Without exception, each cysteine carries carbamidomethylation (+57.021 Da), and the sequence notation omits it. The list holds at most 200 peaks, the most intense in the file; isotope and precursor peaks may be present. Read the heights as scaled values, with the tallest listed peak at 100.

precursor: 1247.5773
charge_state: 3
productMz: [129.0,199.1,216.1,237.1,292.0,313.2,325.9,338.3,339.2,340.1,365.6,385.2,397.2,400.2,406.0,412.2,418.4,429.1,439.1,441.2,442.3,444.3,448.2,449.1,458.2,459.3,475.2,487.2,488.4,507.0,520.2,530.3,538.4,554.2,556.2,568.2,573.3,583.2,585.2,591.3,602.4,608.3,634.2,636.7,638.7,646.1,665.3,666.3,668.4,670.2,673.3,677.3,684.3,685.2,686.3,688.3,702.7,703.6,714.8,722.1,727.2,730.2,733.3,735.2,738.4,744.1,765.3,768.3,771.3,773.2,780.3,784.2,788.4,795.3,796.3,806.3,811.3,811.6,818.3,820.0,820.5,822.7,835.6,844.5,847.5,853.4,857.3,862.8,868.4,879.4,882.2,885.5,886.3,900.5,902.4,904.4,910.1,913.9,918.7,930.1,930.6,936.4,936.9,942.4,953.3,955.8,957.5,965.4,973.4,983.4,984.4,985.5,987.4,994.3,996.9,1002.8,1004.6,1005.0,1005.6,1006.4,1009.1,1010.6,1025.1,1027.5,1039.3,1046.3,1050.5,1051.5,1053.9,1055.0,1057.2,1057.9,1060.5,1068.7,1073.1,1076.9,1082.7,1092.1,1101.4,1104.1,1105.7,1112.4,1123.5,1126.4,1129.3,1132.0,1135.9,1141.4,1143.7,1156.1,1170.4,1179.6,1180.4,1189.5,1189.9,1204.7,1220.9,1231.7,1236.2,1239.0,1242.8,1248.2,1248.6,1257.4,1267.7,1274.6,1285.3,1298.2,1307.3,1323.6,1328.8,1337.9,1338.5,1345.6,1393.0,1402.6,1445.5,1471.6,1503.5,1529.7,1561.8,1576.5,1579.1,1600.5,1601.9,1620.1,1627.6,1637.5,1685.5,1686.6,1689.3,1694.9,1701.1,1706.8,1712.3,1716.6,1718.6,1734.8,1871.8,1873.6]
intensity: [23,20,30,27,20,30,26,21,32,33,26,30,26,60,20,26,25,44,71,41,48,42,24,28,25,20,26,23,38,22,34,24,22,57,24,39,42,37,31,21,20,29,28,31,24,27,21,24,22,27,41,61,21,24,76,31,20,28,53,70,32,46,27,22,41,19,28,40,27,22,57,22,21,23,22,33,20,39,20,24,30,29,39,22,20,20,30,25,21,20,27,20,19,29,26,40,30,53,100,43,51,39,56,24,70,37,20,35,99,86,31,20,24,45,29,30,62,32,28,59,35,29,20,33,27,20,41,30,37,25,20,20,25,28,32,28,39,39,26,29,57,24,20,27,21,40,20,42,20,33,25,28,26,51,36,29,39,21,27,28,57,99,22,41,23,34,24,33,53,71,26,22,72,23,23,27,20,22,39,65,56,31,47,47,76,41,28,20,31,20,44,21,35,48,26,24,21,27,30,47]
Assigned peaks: 677.3 (y(6)), 806.3 (y(7) +E), 953.3 (y(8) +F), 1082.7 (y(9) +E), 1179.6 (y(10) +P), 1323.6 (y(12) +GS), 1685.5 (y(15) +SCD), 1871.8 (y(16) +W), 936.4 (y(16) 2+), 1005.0 (y(17) 2+ +H), 727.2 (y(19) 3+ +AV), 1189.5 (y(21) 2+ +AQ), 1471.6 (y(26) 2+), 1579.1 (y(28) 2+ +TL), 585.2 (b(5)), 686.3 (b(6) +T), 400.2 (b(7) 2+ +L), 788.4 (y(7)-H2O), 868.4 (b(8)-H2O), 1345.6 (b(12)-H2O), 1686.6 (y(15) iso1)
Peptide: KVEIDTLSYQEGAQAVHWSCDGSPEFEISNSTR [probable, 90%]
PTMs: only the fixed ones
Explained intensity: 12%
Bonds covered: 14 of 32
Source protein: ATP-binding region, ATPase-like (Tery_4127, Q10X89)
Protein's organism: Trichodesmium erythraeum
Neutral mass: 3739.710 Da
Order not shown by the fragments: K1-D5, S8-G12, A13-Q14, A15-V16, S19-D21, G22-S23, I28-R33

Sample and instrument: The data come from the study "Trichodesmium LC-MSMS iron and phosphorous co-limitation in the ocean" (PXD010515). Sample: Trichodesmium erythraeum IMS101. Recorded for this sample: strain: IMS101. Digestion enzyme: trypsin. Which instrument? Orbitrap Fusion. Fragment masses are of low resolution, good to about 0.5 m/z.